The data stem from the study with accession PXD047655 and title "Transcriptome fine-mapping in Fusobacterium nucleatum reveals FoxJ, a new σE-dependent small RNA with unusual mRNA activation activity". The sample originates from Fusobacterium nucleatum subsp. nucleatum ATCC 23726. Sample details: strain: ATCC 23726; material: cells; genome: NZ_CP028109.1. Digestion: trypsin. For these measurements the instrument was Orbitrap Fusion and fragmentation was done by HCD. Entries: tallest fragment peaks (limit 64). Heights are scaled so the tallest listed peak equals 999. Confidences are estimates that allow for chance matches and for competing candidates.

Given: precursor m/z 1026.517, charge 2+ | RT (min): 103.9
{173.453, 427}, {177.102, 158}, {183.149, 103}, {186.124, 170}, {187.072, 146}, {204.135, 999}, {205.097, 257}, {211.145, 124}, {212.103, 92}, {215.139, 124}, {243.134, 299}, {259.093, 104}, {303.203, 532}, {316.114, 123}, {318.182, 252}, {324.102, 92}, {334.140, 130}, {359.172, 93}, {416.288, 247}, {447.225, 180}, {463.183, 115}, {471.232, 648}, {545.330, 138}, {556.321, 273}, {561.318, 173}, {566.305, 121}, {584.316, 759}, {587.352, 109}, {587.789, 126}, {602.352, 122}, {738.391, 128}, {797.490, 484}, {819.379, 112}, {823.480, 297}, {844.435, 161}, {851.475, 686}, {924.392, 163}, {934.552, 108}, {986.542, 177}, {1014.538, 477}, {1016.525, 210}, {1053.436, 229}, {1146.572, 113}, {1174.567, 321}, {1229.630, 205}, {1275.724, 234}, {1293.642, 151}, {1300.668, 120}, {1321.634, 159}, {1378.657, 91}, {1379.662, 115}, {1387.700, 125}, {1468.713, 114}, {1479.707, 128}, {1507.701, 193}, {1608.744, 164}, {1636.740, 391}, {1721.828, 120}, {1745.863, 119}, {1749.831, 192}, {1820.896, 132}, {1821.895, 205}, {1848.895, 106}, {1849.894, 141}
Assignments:
mz,ion
177.102,int FG-CO
183.149,int IP-CO
186.124,y2-H2O
187.072,int GE
204.135,y2
205.097,int FG
211.145,int IP
215.139,int EL-CO
243.134,int EL
259.093,int EE
303.203,y3
316.114,int GEE
324.102,int YC(cam)
334.140,int FGE
416.288,y4
463.183,int FGEE
471.232,b4
545.330,y5
556.321,a5
566.305,b5-H2O
584.316,b5
587.789,b10^2+
738.391,b7
823.480,a8
851.475,b8
986.542,a9
1014.538,b9
1146.572,a10
1174.567,b10
1293.642,a11
1321.634,b11
1378.657,b12
1379.662,b12 iso1
1468.713,y13
1479.707,a13
1507.701,b13
1608.744,a14
1636.740,b14
1721.828,a15
1749.831,b15
1820.896,a16
1821.895,a16 iso1
1848.895,b16
1849.894,b16 iso1
Possible identities:
* EANRIPGIYC(cam)FGEELVGK	0.99
Modified residues: carbamidomethylation on C10
Chemical formula: C91H142N24O28S
Calculated monoisotopic mass: 2051.0146 Da
Backbone bonds with an ion: 12 of 17
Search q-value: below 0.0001
Protein match: arginase (cad, D5RE99)
Position in protein: 301-318
Taxon: Fusobacterium nucleatum
Observed mass: 2051.019 Da
Stretches of unproven order: E1-R4, P6-G7, G17-K18